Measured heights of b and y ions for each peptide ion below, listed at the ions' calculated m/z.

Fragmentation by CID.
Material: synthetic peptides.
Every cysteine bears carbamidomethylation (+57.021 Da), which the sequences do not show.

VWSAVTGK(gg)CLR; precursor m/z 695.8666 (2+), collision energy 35
286.1550 150 b2
288.2030 30 y2
373.1870 90 b3
374.2001 40 y5²⁺
424.7240 30 y6²⁺
444.2242 120 b4
448.2337 190 y3
472.2534 40 b8²⁺
474.2582 60 y7²⁺
509.7768 80 y8²⁺
543.2925 150 b5
552.2687 20 b9²⁺
553.2928 380 y9²⁺
608.8108 40 b10²⁺
644.3402 120 b6
646.3324 240 y10²⁺
690.3716 60 y4
701.3617 20 b7
747.3930 559 y5
848.4407 999 y6
943.4996 130 b8
947.5091 270 y7
1018.5462 170 y8
1103.5303 30 b9
1105.5782 410 y9
1216.6143 90 b10

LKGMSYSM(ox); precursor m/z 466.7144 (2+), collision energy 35
166.0532 535 y1
215.6278 24 b4²⁺
242.1863 380 b2
253.0853 844 y2
259.1438 48 b5²⁺
299.2078 24 b3
340.6754 12 b6²⁺
384.1915 83 b7²⁺
410.1724 131 y7²⁺
416.1486 452 y3
430.2483 856 b4
503.1806 999 y4
517.2803 285 b5
634.2211 59 y5
680.3436 678 b6
691.2426 951 y6
767.3756 809 b7
819.3375 155 y7

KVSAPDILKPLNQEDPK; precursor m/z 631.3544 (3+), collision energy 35
244.1656 180 y2
386.2398 10 b4
470.7404 10 y8²⁺
598.3195 50 b6
647.8719 20 y11²⁺
711.4036 20 b7
753.9117 30 y13²⁺
789.4303 20 y14²⁺
824.9489 999 b15²⁺
832.9464 170 y15²⁺
882.4805 180 y16²⁺
940.4734 70 y8
952.5826 30 b9

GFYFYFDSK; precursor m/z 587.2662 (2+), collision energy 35
205.0972 160 b2
234.1448 90 y2
248.6237 10 y4²⁺
349.1718 170 y3
368.1605 390 b3
485.2213 599 y7²⁺
496.2402 380 y4
515.2289 390 b4
558.7555 140 y8²⁺
659.3035 709 y5
678.2922 260 b5
806.3719 919 y6
825.3607 140 b6
940.3876 90 b7
969.4352 999 y7
1027.4196 160 b8

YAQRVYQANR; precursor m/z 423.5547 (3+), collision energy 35
235.1077 160 b2
244.6324 10 y4²⁺
260.1373 20 b4²⁺
289.1619 20 y2
309.6715 40 b5²⁺
326.1641 40 y5²⁺
360.1990 150 y3
363.1663 20 b3
375.6983 40 y6²⁺
391.2032 130 b6²⁺
453.7488 190 y7²⁺
455.2325 60 b7²⁺
488.2576 190 y4
490.7511 10 b8²⁺
517.7781 999 y8²⁺
547.7725 20 b9²⁺
553.2967 380 y9²⁺
618.3358 60 b5
651.3209 60 y5
750.3893 10 y6
781.3992 20 b6

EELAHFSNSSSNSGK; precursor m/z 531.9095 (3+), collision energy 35
290.1403 91 y6²⁺
333.6563 182 y7²⁺
405.2092 182 y4
492.2412 726 y5
508.2276 999 b9²⁺
576.2574 182 y11²⁺
579.2733 726 y6
580.2725 182 b5
611.7760 182 y12²⁺
666.3053 363 y7
668.3180 182 y13²⁺
780.3483 182 y8

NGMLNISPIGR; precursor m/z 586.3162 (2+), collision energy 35
232.1404 40 y2
303.1122 320 b3
345.2245 10 y3
416.1962 130 b4
435.2638 20 y8²⁺
442.2773 340 y4
500.7841 40 y9²⁺
529.3093 999 y5
530.2391 330 b5
642.3933 250 y6
643.3232 370 b6
730.3552 100 b7
756.4363 509 y7
869.5203 460 y8
940.4921 40 b9
997.5135 20 b10
1000.5608 20 y9

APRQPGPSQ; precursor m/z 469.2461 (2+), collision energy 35
147.0764 190 y1
169.0972 20 b2
234.1084 30 y2
275.6584 10 b5²⁺
304.1692 40 b6²⁺
325.1983 80 b3
331.1612 490 y3
352.6956 210 b7²⁺
385.2012 20 y7²⁺
388.1827 60 y4
396.2116 280 b8²⁺
433.7276 729 y8²⁺
453.2568 869 b4
485.2354 999 y5
550.3096 70 b5
607.3311 629 b6
613.2940 60 y6
704.3839 50 b7
769.3951 190 y7
791.4158 410 b8
866.4479 10 y8

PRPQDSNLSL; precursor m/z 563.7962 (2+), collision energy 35
219.1339 150 y2
254.1611 190 b2
332.2180 40 y3
341.1694 10 b6²⁺
398.1908 130 b7²⁺
446.2609 140 y4
454.7329 579 b8²⁺
479.2725 50 b4
498.2489 999 b9²⁺
515.2698 20 y9²⁺
533.2930 40 y5
594.2994 140 b5
681.3315 40 b6
795.3744 140 b7
873.4312 200 y8
908.4584 370 b8
995.4905 20 b9

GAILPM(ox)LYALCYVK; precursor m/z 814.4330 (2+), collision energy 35
242.1499 40 b3
355.2340 80 b4
409.2445 30 y3
569.2752 110 y4
599.3221 10 b6
637.3196 959 y10²⁺
682.3593 50 y5
693.8616 370 y11²⁺
712.4062 70 b7
750.4037 50 y12²⁺
753.3964 110 y6
785.9222 30 y13²⁺
875.4695 70 b8
916.4597 90 y7
946.5067 40 b9
1029.5438 40 y8
1059.5907 90 b10
1176.5792 20 y9
1219.6213 40 b11
1273.6320 999 y10
1382.6847 20 b12
1386.7159 50 y11
1481.7531 60 b13

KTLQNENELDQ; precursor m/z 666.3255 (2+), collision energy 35
230.1499 11 b2
262.1034 217 y2
343.2340 76 b3
357.6927 65 b6²⁺
375.1874 109 y3
471.2926 130 b4
479.2354 76 b8²⁺
504.2300 43 y4
535.7775 130 b9²⁺
585.3355 109 b5
593.2910 999 b10²⁺
618.2729 109 y5
714.3781 185 b6
747.3156 33 y6
828.4210 119 b7
861.3585 130 y7
957.4636 402 b8
989.4171 98 y8
1070.5476 890 b9
1102.5011 33 y9
1185.5746 630 b10

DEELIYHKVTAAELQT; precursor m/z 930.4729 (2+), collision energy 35
361.2082 30 y3
374.1194 90 b3
487.2035 160 b4
490.2508 20 y4
561.2878 30 y5
600.2875 110 b5
614.8140 20 b10²⁺
630.8328 20 y11²⁺
632.3250 30 y6
650.3326 20 b11²⁺
685.8512 50 b12²⁺
687.3748 10 y12²⁺
733.3727 70 y7
743.9169 40 y13²⁺
750.3724 130 b13²⁺
763.3509 70 b6
806.9145 180 b14²⁺
808.4381 90 y14²⁺
832.4411 20 y8
870.9438 999 b15²⁺
872.9594 150 y15²⁺
900.4098 200 b7
960.5360 100 y9
1028.5048 80 b8
1097.5950 170 y10
1127.5731 170 b9
1228.6208 110 b10
1260.6583 190 y11
1299.6580 140 b11
1370.6951 180 b12
1373.7423 40 y12
1499.7377 170 b13
1612.8217 110 b14

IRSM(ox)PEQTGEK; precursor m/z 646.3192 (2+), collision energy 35
270.1924 333 b2
434.2245 666 y4
504.2599 999 b4
562.2831 666 y5
573.2664 666 b10²⁺
601.3126 333 b5
730.3552 666 b6
788.3785 666 y7
858.4138 666 b7
959.4615 333 b8
1022.4459 666 y9
1145.5255 999 b10